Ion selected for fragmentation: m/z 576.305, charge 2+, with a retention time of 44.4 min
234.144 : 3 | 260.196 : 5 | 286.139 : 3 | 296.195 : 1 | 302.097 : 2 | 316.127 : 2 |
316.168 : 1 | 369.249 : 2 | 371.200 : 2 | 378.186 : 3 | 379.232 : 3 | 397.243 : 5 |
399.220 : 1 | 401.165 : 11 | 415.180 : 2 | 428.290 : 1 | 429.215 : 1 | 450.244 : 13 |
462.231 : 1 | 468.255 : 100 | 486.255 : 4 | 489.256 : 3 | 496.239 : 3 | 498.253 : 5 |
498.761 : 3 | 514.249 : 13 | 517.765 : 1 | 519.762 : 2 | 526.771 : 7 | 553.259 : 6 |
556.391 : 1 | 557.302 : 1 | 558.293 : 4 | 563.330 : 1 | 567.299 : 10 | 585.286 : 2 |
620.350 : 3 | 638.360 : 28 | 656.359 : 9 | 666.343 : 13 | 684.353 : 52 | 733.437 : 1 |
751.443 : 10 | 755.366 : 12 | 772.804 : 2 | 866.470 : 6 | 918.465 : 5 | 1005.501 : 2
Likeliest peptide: VGEDLGIPHSK
How sure: very high, 99%
Share of listed intensity explained: 84% | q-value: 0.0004 | Residues whose order the peaks leave open: G2-E3, G6-I7
Peaks accounted for: 234.144 [y_2], 371.200 [y_3], 468.255 [y_4], 638.360 [y_6], 751.443 [y_7], 866.470 [y_8], 526.771 [y_10²⁺], 286.139 [b_3], 401.165 [b_4], 514.249 [b_5], 684.353 [b_7], 918.465 [b_9], 1005.501 [b_10], 450.244 [y_4-H2O], 563.330 [y_5-H2O], 620.350 [y_6-H2O], 733.437 [y_7-H2O], 489.256 [y_9-H2O²⁺], 517.765 [y_10-H2O²⁺], 496.239 [b_5-H2O], 553.259 [b_6-H2O], 666.343 [b_7-H2O], 486.255 [a_5], 656.359 [a_7], 567.299 [prec-H2O²⁺], 302.097 [int(GED)], 399.220 [int(DLGI)], 415.180 [int(GEDL)]

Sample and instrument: Enzyme: trypsin. Measured on LTQ Orbitrap Velos (CID).